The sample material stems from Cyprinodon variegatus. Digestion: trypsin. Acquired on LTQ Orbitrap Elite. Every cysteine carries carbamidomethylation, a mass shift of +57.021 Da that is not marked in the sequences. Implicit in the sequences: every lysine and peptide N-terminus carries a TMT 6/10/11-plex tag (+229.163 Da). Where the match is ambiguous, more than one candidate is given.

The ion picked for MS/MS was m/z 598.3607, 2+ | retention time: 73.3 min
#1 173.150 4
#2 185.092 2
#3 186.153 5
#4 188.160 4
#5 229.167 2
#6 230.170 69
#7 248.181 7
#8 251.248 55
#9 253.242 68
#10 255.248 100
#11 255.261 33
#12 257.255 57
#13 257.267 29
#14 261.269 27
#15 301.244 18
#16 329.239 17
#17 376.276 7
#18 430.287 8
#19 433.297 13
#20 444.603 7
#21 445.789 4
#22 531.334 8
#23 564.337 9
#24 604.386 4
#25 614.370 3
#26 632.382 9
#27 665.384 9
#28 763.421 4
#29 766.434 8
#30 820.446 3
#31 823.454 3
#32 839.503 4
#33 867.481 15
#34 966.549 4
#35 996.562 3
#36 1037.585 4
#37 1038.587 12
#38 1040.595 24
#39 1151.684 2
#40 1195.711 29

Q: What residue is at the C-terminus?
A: Lysine, symbol K.

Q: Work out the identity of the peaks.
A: y1+ (376.276), y2+ (433.297), y3+ (564.337), y4+ (665.384), y5+ (766.434), y6+ (867.481), b1+ (329.239), b2+ (430.287), b3+ (531.334), b4+ (632.382), b5+ (763.421), b6+ (820.446), b4-H2O+ (614.370), a1+ (301.244), a4+ (604.386), parent+ (1195.711), whole tag (230.170)

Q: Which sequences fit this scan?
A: {"VTTTMGK": "99%"}

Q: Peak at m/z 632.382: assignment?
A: At m/z 632.382: b4+, corresponding to the first 4 residues (VTTT), charge 1+.

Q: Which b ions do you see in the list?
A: b1, b2, b3, b4, b5 and b6.

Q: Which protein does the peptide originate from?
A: 60S ribosomal protein L27 (A0A3Q2D2Q8), residues 53 to 59.

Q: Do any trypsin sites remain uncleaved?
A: None.